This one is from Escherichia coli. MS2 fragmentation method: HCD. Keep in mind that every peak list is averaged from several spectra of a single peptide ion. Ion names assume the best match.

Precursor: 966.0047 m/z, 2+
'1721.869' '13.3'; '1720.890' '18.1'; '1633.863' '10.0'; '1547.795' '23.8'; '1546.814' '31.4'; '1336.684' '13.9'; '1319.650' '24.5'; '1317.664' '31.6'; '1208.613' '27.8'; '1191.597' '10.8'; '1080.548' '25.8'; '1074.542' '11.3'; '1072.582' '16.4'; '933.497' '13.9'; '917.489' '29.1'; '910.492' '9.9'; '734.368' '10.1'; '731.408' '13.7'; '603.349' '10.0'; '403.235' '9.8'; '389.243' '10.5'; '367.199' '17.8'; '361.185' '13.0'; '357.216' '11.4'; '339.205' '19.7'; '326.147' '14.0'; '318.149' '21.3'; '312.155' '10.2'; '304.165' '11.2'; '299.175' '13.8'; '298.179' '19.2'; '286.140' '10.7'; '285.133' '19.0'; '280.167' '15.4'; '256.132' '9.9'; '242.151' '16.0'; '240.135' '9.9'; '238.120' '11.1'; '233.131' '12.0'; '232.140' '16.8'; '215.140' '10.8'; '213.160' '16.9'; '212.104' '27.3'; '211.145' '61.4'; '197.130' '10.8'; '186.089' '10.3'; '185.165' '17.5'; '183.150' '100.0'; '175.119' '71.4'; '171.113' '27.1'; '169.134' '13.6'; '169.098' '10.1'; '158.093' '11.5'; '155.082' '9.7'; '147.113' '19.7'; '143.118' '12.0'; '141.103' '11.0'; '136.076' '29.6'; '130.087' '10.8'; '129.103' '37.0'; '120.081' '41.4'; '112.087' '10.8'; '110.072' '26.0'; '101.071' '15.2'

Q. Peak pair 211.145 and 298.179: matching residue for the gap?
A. The interval measures 87.034 and matches serine (S), residue mass 87.032.

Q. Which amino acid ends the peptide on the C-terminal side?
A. R = arginine.

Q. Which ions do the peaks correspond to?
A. immonium Q (101.071) | immonium R-NH3 (112.087) | immonium Y (136.076) | y1-NH3 (158.093) | y1 (175.119) | a2 (183.150) | b2 (211.145) | internal-LQ (242.151) | b3-H2O (280.167) | b3 (298.179) | y2 (304.165) | internal-PLQ (339.205) | b4-H2O (367.199) | y3 (403.235) | y5 (603.349) | y6 (731.408) | y7 (917.489) | y8 (1080.548) | y9-NH3 (1191.597) | y9 (1208.613) | y10-NH3 (1319.650) | y10 (1336.684) | y12 (1546.814) | y12 iso1 (1547.795) | y13 (1633.863) | y14 (1720.890) | y14 iso1 (1721.869)

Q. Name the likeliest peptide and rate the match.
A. PLSSPLQQYWQTVVER (0.99)